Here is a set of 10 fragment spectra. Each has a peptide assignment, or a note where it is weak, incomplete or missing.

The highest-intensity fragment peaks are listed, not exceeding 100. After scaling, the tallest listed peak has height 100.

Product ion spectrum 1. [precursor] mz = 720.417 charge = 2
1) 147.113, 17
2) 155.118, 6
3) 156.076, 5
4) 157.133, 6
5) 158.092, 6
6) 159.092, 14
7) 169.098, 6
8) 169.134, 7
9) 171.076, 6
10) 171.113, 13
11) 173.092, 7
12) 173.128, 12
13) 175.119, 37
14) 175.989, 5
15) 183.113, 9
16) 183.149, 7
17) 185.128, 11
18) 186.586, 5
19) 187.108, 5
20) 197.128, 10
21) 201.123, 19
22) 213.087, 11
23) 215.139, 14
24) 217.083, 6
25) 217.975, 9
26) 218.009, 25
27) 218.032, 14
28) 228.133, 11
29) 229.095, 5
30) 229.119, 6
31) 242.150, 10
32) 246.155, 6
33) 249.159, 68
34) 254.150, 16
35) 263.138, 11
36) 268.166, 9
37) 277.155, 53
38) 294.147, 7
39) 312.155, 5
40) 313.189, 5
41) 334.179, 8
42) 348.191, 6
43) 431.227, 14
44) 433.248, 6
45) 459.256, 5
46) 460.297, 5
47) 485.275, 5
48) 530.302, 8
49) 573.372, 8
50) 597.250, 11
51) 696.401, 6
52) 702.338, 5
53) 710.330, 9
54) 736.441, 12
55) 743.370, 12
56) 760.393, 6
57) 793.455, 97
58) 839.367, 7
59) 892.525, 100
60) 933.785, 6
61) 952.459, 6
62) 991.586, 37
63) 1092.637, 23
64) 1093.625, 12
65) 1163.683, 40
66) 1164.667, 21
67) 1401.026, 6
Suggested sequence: YLATVVGYLVVSR
Match confidence: very high
Formula: C68H110N16O18 | Calculated mass: 1438.8184 Da | Matched intensity: 60% | From protein: ATP-binding cassette sub-family D member 3 (ABCD3, P28288) | Residues: 323-335
What each peak is: internal-LA-CO 157.133 | y1-NH3+ 158.092 | internal-VS-H2O 169.098 | internal-AT 173.092 | internal-TV-CO 173.128 | y1+ 175.119 | internal-TV-H2O 183.113 | internal-LA 185.128 | internal-VS 187.108 | internal-TV 201.123 | a2+ 249.159 | b2+ 277.155 | internal-GYL 334.179 | b3+ 348.191 | b4-H2O+ 431.227 | b5-H2O+ 530.302 | y5+ 573.372 | y6+ 736.441 | y7+ 793.455 | y8+ 892.525 | y9+ 991.586 | y10+ 1092.637 | y11+ 1163.683

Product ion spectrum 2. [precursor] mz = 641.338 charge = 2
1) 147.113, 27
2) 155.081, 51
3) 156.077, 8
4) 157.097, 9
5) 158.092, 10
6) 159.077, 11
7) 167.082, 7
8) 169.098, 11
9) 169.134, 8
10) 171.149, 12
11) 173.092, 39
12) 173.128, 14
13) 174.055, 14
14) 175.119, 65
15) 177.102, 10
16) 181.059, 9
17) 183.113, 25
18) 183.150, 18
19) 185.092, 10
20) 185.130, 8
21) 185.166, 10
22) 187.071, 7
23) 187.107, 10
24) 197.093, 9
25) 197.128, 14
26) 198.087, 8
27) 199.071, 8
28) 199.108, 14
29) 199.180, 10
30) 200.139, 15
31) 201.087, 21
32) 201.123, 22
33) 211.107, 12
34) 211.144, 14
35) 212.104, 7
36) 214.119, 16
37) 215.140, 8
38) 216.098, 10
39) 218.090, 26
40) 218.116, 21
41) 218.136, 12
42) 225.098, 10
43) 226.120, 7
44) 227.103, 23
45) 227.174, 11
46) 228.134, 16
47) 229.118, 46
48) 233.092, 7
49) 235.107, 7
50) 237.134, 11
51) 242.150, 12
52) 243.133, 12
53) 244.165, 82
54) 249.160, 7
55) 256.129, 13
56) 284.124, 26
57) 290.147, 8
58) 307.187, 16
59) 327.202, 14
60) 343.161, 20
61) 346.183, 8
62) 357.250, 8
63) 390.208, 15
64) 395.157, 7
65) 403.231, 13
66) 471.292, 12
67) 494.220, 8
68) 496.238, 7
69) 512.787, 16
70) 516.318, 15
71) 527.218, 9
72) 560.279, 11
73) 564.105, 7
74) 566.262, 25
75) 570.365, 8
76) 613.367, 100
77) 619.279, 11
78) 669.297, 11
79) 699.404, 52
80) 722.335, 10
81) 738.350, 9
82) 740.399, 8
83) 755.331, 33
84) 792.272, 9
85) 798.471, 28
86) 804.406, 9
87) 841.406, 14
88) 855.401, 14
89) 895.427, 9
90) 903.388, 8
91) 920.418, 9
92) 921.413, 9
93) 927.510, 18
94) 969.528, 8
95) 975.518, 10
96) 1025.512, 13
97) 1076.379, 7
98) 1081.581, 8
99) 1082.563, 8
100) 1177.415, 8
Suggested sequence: unidentified

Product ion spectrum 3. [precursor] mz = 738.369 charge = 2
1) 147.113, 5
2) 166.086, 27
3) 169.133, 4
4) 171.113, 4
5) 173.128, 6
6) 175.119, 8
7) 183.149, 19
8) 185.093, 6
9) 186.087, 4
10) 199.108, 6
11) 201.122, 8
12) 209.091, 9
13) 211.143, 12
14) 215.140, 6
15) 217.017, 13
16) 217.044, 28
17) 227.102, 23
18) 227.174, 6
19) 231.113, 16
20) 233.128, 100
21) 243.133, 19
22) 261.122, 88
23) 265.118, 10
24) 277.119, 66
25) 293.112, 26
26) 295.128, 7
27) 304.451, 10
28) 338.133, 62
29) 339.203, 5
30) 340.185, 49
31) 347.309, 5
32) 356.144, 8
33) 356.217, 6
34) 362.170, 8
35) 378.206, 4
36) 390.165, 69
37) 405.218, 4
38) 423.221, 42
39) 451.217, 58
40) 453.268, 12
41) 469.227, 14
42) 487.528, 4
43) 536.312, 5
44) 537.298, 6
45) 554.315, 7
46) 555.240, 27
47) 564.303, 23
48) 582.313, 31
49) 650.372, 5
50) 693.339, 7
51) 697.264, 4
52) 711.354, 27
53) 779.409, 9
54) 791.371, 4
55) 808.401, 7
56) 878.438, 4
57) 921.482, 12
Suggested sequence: EPELLEPIPYEF
Match confidence: very high
Formula: C71H102N12O22 | Calculated mass: 1474.7232 Da | Matched intensity: 52% | From protein: Large ribosomal subunit protein eL21 (RPL21, P46778) | Residues: 147-158
What each peak is: y1+ 166.086 | a2+ 199.108 | b2-H2O+ 209.091 | b2+ 227.102 | y2-H2O+ 277.119 | y2+ 295.128 | b3-H2O+ 338.133 | internal-PEL 340.185 | b3+ 356.144 | internal-ELL 356.217 | internal-PYE 390.165 | b4-H2O+ 451.217 | internal-PELL 453.268 | b4+ 469.227 | a5+ 554.315 | y4+ 555.240 | b5-H2O+ 564.303 | b5+ 582.313 | b6-H2O+ 693.339 | b6+ 711.354 | b7+ 808.401 | b8+ 921.482

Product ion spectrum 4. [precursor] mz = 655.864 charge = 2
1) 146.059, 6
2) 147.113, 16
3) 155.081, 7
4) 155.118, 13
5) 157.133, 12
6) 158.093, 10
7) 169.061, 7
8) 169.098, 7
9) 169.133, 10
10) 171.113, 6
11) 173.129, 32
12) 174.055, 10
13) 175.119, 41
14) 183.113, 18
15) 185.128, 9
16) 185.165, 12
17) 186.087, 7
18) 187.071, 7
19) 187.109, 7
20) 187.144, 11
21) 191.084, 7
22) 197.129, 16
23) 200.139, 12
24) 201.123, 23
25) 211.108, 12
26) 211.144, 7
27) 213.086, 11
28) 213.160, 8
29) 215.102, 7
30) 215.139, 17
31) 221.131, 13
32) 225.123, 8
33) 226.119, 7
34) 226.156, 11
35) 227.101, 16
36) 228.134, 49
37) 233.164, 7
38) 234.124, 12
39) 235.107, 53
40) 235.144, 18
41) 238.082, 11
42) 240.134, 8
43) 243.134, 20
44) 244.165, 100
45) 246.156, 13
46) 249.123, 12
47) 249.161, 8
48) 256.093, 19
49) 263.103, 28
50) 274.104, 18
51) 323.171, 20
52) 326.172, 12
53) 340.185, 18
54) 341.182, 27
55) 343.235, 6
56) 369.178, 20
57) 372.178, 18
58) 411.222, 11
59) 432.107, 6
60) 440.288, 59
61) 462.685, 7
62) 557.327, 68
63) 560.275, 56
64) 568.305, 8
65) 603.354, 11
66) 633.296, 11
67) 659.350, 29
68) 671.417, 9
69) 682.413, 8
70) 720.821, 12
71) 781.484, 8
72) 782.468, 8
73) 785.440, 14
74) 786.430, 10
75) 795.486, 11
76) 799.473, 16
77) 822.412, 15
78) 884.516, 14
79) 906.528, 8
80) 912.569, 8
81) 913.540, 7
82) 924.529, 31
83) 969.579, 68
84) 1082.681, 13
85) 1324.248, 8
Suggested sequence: unknown

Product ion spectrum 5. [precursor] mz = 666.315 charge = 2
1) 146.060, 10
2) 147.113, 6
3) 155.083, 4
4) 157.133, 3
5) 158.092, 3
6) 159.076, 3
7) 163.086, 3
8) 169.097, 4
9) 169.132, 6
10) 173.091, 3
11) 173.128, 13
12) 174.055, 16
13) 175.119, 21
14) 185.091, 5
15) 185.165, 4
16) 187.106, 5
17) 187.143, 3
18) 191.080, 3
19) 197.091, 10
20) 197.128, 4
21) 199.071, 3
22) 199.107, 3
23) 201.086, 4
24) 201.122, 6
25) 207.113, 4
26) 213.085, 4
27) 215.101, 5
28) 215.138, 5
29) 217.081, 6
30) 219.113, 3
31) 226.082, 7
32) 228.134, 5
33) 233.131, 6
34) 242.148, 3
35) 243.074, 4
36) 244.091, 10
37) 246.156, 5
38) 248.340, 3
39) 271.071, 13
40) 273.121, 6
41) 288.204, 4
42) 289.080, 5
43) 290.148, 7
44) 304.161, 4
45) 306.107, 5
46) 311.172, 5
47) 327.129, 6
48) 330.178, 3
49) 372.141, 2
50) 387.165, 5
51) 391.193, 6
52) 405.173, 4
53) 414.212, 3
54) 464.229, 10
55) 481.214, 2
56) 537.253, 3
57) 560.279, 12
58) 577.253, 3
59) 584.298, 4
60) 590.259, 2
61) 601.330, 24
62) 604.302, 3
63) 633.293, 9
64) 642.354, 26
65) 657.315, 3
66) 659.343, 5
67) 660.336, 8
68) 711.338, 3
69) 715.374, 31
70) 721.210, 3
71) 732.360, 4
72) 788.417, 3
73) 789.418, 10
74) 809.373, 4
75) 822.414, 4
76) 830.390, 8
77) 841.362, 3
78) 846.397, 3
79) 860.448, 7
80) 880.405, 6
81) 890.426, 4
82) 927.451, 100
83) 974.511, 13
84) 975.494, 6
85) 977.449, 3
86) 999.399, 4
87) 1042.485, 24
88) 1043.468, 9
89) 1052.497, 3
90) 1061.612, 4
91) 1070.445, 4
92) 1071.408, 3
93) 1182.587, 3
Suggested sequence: VW(kyn)DPDNPLTDR
Match confidence: high
Formula: C57H86N16O21 | Calculated mass: 1330.6153 Da | Matched intensity: 39% | From protein: Metastasis-associated protein MTA2 (MTA2, O94776) | Residues: 178-188
What each peak is: y1-NH3+ 158.092 | y1+ 175.119 | y2-NH3+ 273.121 | b2+ 290.148 | internal-PDN 327.129 | b3-H2O+ 387.165 | y3+ 391.193 | b3+ 405.173 | y8++ 464.229 | y5-NH3+ 584.298 | y5+ 601.330 | precursor-H2O++ 657.315 | y6+ 715.374 | y7+ 830.390 | y8+ 927.451 | b9+ 1042.485

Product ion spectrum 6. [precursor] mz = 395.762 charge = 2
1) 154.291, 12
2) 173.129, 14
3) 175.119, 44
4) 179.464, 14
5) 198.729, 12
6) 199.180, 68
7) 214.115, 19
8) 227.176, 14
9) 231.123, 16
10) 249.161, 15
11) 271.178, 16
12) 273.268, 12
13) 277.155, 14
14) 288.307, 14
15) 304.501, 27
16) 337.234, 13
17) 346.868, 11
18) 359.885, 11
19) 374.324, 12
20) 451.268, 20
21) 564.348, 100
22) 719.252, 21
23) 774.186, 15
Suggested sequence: unidentified

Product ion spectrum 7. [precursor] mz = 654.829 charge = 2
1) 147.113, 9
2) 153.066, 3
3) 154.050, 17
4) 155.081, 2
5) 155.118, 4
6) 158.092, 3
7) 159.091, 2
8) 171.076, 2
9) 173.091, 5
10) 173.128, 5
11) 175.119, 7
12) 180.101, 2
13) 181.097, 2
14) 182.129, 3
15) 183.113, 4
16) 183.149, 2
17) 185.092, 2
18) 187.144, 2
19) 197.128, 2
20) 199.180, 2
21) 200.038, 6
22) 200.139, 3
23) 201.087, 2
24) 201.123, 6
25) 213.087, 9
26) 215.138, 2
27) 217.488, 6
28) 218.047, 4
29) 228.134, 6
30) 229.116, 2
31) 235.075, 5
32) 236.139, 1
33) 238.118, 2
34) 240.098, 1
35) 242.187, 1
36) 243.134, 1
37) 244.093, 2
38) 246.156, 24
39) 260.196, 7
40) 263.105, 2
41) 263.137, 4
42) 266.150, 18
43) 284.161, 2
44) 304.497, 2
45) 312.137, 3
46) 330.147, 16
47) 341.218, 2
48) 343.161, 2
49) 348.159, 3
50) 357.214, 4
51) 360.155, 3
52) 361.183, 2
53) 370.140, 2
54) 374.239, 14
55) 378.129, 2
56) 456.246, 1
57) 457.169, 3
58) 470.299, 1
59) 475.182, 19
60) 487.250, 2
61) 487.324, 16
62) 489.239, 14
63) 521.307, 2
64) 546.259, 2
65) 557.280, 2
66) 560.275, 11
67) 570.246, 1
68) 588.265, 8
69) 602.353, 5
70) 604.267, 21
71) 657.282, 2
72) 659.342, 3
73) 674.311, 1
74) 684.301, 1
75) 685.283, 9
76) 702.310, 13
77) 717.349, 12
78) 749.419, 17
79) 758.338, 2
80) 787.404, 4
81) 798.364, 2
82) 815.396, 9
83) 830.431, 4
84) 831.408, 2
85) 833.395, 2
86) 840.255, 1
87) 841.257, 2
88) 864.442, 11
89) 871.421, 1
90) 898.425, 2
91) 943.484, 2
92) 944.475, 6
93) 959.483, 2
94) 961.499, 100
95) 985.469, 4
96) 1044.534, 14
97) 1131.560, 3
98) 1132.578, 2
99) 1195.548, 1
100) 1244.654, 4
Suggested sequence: no reliable match

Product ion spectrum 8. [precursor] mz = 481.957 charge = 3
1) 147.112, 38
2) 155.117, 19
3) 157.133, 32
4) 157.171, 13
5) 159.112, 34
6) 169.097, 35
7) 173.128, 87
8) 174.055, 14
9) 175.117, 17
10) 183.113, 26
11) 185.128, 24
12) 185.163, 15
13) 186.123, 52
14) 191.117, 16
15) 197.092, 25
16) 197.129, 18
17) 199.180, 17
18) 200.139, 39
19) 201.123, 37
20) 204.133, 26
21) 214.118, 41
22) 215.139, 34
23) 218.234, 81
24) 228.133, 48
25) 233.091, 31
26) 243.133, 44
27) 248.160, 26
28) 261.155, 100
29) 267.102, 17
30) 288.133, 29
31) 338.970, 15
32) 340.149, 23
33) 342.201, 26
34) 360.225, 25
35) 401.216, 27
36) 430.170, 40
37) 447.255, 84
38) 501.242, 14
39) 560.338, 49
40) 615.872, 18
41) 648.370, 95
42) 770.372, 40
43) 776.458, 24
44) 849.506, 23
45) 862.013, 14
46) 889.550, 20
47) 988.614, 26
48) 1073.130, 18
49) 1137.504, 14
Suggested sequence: VNLEVIKPW(kyn)ITK
Match confidence: high
Formula: C68H114N16O18 | Calculated mass: 1442.8497 Da | Matched intensity: 26% | From protein: Serine/arginine repetitive matrix protein 1 (SRRM1, Q8IYB3) | Residues: 43-54
What each peak is: y1+ 147.112 | a2+ 186.123 | b2-NH3+ 197.092 | b2+ 214.118 | y2+ 248.160 | internal-LEV 342.201 | internal-PW(kyn)I 401.216 | y10++ 615.872 | y5+ 648.370 | y6+ 776.458 | y7+ 889.550 | y8+ 988.614

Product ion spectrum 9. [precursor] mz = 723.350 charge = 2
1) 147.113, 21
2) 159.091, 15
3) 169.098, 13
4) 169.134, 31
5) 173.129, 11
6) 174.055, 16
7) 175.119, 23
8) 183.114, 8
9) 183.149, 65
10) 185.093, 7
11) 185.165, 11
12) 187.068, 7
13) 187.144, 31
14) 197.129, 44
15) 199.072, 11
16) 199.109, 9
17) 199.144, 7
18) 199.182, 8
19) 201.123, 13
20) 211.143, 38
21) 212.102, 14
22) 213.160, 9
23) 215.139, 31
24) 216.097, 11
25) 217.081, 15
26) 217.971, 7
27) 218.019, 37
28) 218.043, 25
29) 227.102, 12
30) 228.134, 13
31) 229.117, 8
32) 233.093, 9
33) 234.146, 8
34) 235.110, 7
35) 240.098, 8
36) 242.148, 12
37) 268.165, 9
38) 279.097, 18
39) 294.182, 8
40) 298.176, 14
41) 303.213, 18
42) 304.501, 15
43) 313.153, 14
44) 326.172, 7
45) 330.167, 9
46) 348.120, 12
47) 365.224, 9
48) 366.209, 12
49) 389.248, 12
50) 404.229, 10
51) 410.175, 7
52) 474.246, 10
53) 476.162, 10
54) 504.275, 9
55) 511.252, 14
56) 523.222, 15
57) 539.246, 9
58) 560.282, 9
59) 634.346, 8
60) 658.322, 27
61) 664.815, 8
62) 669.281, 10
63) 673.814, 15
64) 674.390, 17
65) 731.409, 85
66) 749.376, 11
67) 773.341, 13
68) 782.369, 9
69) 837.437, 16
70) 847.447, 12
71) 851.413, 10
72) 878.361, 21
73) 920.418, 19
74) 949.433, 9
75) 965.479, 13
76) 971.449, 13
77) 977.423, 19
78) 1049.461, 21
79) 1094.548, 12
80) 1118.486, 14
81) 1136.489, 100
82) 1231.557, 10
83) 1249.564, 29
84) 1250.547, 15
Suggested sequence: VPLSEFDFSW(kyn)SK
Match confidence: high
Formula: C68H96N14O21 | Calculated mass: 1444.6874 Da | Matched intensity: 30% | From protein: ATP-dependent RNA helicase DDX18 (DDX18, Q9NVP1) | Residues: 546-557
What each peak is: y1+ 147.113 | immonium W 159.091 | a2+ 169.134 | b2+ 197.129 | y2+ 234.146 | internal-PLS 298.176 | internal-LSE 330.167 | internal-FDF 410.175 | y4+ 511.252 | y5+ 658.322 | y11-H2O++ 664.815 | y11++ 673.814 | y6+ 773.341 | y7+ 920.418 | y8+ 1049.461 | y9-H2O+ 1118.486 | y9+ 1136.489 | y10-H2O+ 1231.557 | y10+ 1249.564

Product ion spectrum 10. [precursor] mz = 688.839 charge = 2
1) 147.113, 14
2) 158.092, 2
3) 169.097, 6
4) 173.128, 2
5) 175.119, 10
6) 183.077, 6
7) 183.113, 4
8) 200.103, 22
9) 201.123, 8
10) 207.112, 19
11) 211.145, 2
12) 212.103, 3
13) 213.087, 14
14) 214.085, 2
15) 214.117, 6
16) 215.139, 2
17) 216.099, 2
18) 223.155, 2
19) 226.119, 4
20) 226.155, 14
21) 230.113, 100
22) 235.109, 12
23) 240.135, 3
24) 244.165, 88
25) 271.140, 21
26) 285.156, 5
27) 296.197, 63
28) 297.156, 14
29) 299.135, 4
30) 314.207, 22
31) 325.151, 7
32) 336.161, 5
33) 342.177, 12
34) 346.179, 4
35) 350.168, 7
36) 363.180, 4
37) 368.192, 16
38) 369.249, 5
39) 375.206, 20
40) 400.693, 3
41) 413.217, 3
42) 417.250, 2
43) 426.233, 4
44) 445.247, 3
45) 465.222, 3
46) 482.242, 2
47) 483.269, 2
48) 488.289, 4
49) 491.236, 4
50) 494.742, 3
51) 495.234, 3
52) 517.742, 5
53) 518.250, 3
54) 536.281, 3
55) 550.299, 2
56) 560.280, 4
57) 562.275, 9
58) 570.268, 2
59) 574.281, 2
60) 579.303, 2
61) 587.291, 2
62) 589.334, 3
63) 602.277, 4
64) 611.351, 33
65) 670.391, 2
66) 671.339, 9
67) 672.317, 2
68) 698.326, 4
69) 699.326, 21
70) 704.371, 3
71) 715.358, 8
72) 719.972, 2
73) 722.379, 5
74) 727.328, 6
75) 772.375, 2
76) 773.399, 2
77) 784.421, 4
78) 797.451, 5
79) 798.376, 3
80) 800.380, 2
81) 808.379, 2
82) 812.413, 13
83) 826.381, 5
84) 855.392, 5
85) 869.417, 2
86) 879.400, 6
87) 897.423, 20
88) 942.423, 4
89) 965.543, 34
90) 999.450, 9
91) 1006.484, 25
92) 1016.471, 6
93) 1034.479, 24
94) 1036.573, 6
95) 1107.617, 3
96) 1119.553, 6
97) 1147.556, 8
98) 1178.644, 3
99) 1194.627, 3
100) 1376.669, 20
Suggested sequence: SFTPHQQAHIPN
Match confidence: very high
Formula: C61H89N19O18 | Calculated mass: 1375.6633 Da | Matched intensity: 32% | From protein: Symplekin (SYMPK, Q92797) | Residues: 1081-1092
What each peak is: a2+ 207.112 | y2-H2O+ 212.103 | y2-NH3+ 213.087 | y2+ 230.113 | b2+ 235.109 | b3+ 336.161 | internal-FTP 346.179 | internal-PHQ 363.180 | internal-HQQA 465.222 | internal-PHQQ 491.236 | b9++ 517.742 | internal-PHQQA 562.275 | b5+ 570.268 | b10++ 574.281 | b6+ 698.326 | b7-H2O+ 808.379 | b7+ 826.381 | b8-H2O+ 879.400 | b8+ 897.423 | a9+ 1006.484 | b9-H2O+ 1016.471 | b9+ 1034.479 | b10+ 1147.556 | precursor+ 1376.669

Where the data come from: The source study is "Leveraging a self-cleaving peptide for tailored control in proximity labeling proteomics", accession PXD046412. The sample was obtained from Homo sapiens. The proteins had been digested by trypsin. Instrument for these spectra: Q Exactive HF. Multiply charged fragments may be listed at their singly charged m/z, since the data were charge-deconvoluted.